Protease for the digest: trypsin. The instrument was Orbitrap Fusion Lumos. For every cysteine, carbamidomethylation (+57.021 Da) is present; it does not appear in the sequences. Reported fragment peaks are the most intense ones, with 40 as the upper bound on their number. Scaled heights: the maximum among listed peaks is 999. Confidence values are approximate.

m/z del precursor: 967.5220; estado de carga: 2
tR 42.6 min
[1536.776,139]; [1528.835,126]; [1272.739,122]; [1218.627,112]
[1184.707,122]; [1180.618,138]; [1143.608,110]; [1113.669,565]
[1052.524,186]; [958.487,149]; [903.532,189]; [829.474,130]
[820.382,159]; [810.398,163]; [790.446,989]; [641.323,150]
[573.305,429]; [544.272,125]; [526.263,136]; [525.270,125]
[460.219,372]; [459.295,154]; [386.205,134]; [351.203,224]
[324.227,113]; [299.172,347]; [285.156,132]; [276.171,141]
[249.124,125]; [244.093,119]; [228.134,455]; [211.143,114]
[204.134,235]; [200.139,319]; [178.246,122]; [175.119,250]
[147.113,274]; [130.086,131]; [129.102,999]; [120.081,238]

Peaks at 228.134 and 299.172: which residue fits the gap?
The gap amounts to 71.038; the matching residue is alanine (A) at residue mass 71.037.

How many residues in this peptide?
It has 18 residues.

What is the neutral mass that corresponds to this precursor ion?
In daltons, 1933.029, from (m/z − 1.00728) × 2.

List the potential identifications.
1) NIAVNELKLEGIDSSFGK, 90%

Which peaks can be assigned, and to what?
120.08 = imm(F) | 129.10 = y_1-18 | 130.09 = y_1-17 | 147.11 = y_1 | 200.14 = a_2 | 204.13 = y_2 | 228.13 = b_2 | 285.16 = int(AVN) | 299.17 = b_3 | 351.20 = y_3 | 525.27 = y_5 | 641.32 = b_6 | 810.40 = y_8 | 1052.52 = y_10 | 1180.62 = y_11
Looks chimeric with: EFKGEASAPIIPSFQIAK (2+), giving 459.30 = y_4 | 790.45 = y_7 | 820.38 = b_8 | 903.53 = y_8 | 1113.67 = y_10 | 1143.61 = b_11 | 1184.71 = y_11 | 1528.84 = y_15